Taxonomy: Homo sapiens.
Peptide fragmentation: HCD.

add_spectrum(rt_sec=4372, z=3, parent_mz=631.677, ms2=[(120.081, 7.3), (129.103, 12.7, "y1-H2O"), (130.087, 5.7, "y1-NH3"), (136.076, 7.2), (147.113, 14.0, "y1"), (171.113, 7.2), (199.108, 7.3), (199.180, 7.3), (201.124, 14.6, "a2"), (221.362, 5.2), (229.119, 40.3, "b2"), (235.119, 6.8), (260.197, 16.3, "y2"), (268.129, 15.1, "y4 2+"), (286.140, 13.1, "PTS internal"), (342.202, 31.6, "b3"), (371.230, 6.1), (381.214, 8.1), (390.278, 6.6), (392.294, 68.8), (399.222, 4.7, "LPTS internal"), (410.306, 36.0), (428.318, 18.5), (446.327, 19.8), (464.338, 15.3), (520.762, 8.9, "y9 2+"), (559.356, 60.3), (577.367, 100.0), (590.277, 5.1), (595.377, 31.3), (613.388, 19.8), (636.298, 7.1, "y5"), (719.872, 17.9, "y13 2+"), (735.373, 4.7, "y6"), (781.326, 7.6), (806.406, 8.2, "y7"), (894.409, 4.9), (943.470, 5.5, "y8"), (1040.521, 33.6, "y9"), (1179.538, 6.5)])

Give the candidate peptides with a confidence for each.
  IDLLPTSLPHAVTC[+57.0215]DIK: high